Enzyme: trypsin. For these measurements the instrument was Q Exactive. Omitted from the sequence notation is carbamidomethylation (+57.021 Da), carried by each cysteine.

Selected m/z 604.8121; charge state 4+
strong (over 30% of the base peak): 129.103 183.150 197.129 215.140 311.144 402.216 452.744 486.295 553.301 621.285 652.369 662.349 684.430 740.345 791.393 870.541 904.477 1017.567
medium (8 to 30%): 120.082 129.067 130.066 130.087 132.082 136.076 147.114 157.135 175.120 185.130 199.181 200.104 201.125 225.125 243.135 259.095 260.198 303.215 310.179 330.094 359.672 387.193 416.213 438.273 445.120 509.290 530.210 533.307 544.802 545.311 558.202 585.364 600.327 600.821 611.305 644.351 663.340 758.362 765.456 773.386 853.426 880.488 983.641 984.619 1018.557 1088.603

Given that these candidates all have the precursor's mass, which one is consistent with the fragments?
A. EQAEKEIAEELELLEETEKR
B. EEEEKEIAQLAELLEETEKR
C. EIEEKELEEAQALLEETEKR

C.

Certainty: 0.99
Ion assignments: y1 = 175.120, y2 = 303.215, y4 = 533.307, y5 = 662.349, y6 = 791.393, y7 = 904.477, y7++ = 452.744, y8 = 1017.567, y8++ = 509.290, y9 = 1088.603, y9++ = 544.802, y11++ = 644.351, b2 = 243.135, b6 = 758.362, y6-H2O++ = 387.193, b2-H2O = 225.125, b5-H2O = 611.305, b6-H2O = 740.345, b7-H2O = 853.426, a2 = 215.140